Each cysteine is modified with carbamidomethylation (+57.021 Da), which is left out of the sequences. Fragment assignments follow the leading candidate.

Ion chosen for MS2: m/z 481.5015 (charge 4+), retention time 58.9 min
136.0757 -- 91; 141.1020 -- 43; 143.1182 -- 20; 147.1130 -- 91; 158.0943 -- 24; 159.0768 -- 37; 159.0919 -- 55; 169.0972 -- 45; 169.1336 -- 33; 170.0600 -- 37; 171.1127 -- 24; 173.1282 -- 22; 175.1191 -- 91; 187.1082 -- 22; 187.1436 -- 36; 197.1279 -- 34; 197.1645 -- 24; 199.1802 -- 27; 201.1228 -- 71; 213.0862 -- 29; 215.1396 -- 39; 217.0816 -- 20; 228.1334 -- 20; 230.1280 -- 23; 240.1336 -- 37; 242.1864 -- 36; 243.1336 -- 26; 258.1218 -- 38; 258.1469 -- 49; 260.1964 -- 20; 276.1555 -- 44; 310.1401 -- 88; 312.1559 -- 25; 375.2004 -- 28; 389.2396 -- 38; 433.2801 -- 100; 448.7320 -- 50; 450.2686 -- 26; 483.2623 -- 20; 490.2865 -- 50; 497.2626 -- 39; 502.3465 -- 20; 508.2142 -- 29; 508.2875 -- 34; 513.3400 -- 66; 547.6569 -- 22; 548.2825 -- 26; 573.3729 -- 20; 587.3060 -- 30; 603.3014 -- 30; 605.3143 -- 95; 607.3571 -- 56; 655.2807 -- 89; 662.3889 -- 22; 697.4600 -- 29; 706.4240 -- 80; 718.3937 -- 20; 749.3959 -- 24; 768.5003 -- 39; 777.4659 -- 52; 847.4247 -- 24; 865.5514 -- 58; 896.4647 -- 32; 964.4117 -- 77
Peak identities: 147.1130 y1; 276.1555 y2; 389.2396 y3; 490.2865 y4; 605.3143 y5; 718.3937 y6; 242.1864 b2; 749.3959 b7; 375.2004 b7++; 896.4647 b8; 448.7320 b8++; 497.2626 b9++; 603.3014 b11++; 258.1469 y2-H2O; 587.3060 y5-H2O; 310.1401 internal-PPD; 508.2142 internal-PDSAH; 655.2807 internal-PDSAHF
Putative peptide: KIPDSAHFPPDIDTLEK (99%)
Molecular formula: C87H135N21O28 | Theoretical neutral mass: 1921.9785 Da | Share of listed intensity explained: 33% | Backbone bonds with an ion: 10 of 16 | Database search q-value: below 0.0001 | Organism: Myxococcus xanthus | Neutral mass: 1921.977 Da | Order taken from the database: K1-I2, P3-H7, P10-D11

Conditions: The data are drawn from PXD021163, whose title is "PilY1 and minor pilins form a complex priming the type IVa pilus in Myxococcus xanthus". The sample was prepared from Myxococcus xanthus DK 1622. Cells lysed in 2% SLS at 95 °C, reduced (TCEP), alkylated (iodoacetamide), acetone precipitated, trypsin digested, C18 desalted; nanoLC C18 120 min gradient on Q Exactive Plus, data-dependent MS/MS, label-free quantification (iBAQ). Sample details: strain: DK1622 derivative. Enzyme: trypsin.